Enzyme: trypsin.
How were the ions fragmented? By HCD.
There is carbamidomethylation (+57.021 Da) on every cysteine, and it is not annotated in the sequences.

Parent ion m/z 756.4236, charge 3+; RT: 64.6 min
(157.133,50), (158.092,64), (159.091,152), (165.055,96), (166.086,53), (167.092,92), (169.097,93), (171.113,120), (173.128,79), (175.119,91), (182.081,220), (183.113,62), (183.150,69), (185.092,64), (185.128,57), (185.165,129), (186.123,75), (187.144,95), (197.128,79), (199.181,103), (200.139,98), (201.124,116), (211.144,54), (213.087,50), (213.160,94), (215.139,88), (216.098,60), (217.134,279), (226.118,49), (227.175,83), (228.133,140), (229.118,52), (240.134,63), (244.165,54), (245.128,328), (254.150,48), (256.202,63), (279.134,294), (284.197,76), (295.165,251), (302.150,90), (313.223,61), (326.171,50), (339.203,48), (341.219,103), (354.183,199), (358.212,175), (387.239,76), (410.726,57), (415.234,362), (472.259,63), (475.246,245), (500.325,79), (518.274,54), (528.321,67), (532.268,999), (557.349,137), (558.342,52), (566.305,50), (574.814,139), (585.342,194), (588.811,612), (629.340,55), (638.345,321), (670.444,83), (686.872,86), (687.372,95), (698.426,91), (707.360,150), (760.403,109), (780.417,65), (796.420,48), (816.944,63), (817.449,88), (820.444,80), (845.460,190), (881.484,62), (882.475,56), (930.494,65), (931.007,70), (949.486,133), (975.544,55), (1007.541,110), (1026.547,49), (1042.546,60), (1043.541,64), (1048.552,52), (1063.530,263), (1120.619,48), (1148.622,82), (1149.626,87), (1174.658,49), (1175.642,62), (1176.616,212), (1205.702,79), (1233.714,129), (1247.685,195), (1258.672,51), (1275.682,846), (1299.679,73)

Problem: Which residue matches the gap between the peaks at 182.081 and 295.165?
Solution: That is a gap of 113.084, so it matches leucine or isoleucine (L/I) (residue mass 113.084).

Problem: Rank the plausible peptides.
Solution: RAHLNDLENIVPFLGIGLLY
How sure: almost certain

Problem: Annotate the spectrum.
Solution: 532.268 = b9++, 1275.682 = b11, 588.811 = b10++, 415.234 = int(PFLG), 245.128 = int(PF), 638.345 = b11++, 217.134 = int(PF-CO), 1063.530 = b9, 295.165 = y2, 475.246 = b8++, 182.081 = y1, 1176.616 = b10, 354.183 = b6++, 1247.685 = a11, 585.342 = int(PFLGIG), 845.460 = b15++, 358.212 = int(PFL), 707.360 = b6, 228.133 = int(LN), 949.486 = b8, 185.165 = int(IV-CO), 171.113 = int(LG), 201.124 = int(DL-CO), 760.403 = b13++, 199.181 = int(LL-CO), 341.219 = int(LGIG), 200.139 = int(LN-CO), 687.372 = b12++ iso1, 213.160 = int(IV), 817.449 = b14++ iso1, 1149.626 = a10 iso1, 686.872 = b12++, 227.175 = int(LL), 1148.622 = a10, 820.444 = b7, 197.128 = int(VP), 284.197 = int(LGI), 528.321 = int(PFLGI), 816.944 = b14++, 410.726 = b7++, 629.340 = b11-H2O++, 229.118 = int(DL)

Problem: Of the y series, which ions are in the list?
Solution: y1 and y2.

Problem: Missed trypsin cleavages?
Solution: 1 skipped, after R1.